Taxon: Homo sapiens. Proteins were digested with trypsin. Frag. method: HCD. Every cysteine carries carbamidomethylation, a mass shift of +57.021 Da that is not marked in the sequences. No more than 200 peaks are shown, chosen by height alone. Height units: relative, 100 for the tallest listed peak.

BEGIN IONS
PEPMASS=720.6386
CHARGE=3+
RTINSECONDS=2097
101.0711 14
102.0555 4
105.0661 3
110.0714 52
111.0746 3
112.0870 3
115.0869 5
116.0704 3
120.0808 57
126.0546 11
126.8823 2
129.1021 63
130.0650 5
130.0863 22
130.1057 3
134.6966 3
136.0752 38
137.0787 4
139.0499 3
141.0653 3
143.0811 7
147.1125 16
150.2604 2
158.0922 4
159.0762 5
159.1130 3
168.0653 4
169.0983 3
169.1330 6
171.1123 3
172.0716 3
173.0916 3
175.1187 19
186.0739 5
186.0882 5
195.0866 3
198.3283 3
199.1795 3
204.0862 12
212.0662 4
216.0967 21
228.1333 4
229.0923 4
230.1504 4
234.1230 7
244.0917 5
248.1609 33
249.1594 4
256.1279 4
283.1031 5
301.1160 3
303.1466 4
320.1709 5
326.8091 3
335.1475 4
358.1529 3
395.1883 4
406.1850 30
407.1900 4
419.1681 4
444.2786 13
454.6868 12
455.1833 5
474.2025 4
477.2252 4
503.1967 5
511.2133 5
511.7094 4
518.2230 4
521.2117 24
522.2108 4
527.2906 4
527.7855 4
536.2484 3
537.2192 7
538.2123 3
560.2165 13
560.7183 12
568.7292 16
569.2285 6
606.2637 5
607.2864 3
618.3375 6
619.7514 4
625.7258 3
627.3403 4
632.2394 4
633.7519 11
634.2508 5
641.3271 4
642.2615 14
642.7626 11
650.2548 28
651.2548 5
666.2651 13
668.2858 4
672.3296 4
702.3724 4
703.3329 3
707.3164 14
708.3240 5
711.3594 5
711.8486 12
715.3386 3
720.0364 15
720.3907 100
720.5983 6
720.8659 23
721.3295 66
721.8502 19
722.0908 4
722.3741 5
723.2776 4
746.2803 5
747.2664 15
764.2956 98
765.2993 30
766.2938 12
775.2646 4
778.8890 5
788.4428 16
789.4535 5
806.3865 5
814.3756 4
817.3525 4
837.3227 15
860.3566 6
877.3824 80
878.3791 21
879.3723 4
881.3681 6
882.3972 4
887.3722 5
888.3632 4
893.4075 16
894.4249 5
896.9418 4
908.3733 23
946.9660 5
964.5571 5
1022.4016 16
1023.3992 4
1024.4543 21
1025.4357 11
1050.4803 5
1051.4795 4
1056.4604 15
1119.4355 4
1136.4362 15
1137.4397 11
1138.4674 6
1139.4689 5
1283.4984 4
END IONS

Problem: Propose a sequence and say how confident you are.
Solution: YRGCEGNANNFLNEDACR - 0.99

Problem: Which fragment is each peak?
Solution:
102.06 imm(E)
112.09 imm(R-17)
120.08 imm(F)
136.08 imm(Y)
137.08 imm(Y) isotope
158.09 y1-17
172.07 int GN
175.12 y1
186.09 int NA
195.09 y3-17(2+)
216.10 int NE-28
228.13 int LN
229.09 int NN
244.09 int NE
303.15 b2-17
320.17 b2
335.15 y2
406.19 y3
407.19 y3 isotope
419.17 b7(2+)
454.69 b8(2+)
503.20 y4-18
521.21 y4
522.21 y4 isotope
537.22 b4
560.22 b10-17(2+)
560.72 b10-17(2+) isotope
568.73 b10(2+)
569.23 b10(2+) isotope
632.24 y5-18
633.75 b11-17(2+)
634.25 b11-17(2+) isotope
642.26 b11(2+)
642.76 b11(2+) isotope
650.25 y5
651.25 y5 isotope
666.27 b5
723.28 b6
746.28 y6-18
747.27 y6-17
764.30 y6
765.30 y6 isotope
837.32 b7
860.36 y7-17
877.38 y7
878.38 y7 isotope
908.37 b8
1022.40 b9
1023.40 b9 isotope
1024.45 y8
1119.44 b10-17
1136.44 b10
1137.44 b10 isotope
1283.50 b11

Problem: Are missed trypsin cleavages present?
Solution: 1 missed: after R2.